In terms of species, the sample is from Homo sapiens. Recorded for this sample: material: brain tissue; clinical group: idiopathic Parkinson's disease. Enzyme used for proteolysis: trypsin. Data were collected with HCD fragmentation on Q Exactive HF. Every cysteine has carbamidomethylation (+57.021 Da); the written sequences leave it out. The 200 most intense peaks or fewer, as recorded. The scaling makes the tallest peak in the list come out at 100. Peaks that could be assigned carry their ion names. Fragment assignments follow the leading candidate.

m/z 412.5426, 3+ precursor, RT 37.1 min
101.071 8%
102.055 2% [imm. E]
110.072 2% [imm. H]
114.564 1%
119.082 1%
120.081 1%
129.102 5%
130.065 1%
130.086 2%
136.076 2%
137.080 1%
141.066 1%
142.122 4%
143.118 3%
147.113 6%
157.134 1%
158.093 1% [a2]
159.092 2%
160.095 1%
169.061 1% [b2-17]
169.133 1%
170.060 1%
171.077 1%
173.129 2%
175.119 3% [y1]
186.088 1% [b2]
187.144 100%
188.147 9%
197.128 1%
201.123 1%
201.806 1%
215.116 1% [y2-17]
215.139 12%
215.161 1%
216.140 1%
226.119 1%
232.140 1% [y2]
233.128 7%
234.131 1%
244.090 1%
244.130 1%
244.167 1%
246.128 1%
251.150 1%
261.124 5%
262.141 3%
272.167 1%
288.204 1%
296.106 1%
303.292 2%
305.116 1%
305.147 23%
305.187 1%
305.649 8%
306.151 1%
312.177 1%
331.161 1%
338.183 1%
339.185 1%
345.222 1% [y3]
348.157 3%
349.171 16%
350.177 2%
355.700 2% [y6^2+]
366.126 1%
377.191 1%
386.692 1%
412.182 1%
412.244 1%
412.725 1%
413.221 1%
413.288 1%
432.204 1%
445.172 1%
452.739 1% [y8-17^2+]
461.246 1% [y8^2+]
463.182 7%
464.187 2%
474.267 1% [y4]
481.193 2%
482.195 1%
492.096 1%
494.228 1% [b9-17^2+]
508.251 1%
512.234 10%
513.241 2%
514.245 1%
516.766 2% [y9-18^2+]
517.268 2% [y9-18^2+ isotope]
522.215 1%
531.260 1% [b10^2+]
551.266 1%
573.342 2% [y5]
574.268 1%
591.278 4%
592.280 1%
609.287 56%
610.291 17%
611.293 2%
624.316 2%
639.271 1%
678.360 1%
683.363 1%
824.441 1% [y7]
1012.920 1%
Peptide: ANEPNHVELGR
How sure: good
Molecular formula: C51H82N18O18; Theoretical neutral mass: 1234.6054 Da; Error: +0.4 ppm; Explained intensity: 6%; Bond coverage: 9 of 10; From protein: Vacuolar protein sorting-associated protein 18 homolog (VPS18, Q9P253); Residues: 84-94